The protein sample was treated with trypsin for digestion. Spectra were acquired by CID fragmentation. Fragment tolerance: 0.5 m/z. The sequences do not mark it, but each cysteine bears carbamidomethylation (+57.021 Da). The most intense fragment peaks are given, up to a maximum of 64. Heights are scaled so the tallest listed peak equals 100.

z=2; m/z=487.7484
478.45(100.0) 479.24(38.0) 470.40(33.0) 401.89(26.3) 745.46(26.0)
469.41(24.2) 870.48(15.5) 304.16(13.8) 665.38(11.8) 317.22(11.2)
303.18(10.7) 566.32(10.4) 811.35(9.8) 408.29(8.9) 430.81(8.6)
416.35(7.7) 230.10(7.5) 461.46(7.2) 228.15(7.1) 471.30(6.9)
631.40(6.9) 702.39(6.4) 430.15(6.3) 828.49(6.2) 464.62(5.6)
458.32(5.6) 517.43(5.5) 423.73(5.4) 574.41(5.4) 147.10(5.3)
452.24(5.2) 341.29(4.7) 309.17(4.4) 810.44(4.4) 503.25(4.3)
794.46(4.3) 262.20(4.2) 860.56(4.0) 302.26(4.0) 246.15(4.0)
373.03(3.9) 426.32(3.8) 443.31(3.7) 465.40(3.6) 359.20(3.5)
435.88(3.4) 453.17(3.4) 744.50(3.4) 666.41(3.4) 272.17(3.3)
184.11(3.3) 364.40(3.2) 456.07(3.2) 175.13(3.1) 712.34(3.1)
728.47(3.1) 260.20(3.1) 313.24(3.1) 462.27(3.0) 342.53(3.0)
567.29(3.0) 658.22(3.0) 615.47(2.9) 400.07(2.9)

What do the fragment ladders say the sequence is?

Charge 2+ and m/z 487.7484 put the neutral mass of the precursor at 973.482 Da.

The y ladder begins at 19.018 (water plus a proton) and is read from the C-terminus:
y1 147.10: +128.08 = K/Q
y2 246.15: +99.05 = V
y3 317.22: +71.07 = A
y4 416.35: +99.13 = V
y5 517.43: +101.08 = T
y6 631.40: +113.97 = N
y7 745.46: +114.06 = N
y8 860.56: +115.10 = D
Gap between the last y ion and the whole peptide (MH+): 113.93 = N

From a start of one proton (1.007), the b ions read from the N-terminal end:
b2 230.10: +229.09 = perhaps D + N, or K/Q + T (order unknown)
b4 458.32: +228.22 = perhaps D + L/I, or E + V, or M + P, or N + N (order unknown)
b6 658.22: +199.90 = perhaps A + E, or L/I + S, or T + V (order unknown)
b8 828.49: +170.27 = perhaps A + V, or G + L/I (order unknown)
The gap from the last b ion to the whole peptide (MH+, less water) is 127.99, which corresponds to K/Q

We match the spectrum to NDNNTVAVK, calculated mass 973.483 Da. The steps do not tell K from Q, so the letters chosen there are not shown by the ladders.

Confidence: near certain, 99%
Assignments: 147.10 (y1) | 228.15 (y2-H2O) | 230.10 (b2) | 246.15 (y2) | 317.22 (y3) | 416.35 (y4) | 430.15 (a4) | 430.81 (y8²⁺) | 458.32 (b4) | 478.45 (precursor-H2O²⁺) | 517.43 (y5) | 631.40 (y6) | 658.22 (b6) | 712.34 (b7-NH3) | 728.47 (y7-NH3) | 745.46 (y7) | 810.44 (b8-H2O) | 811.35 (b8-NH3) | 828.49 (b8) | 860.56 (y8)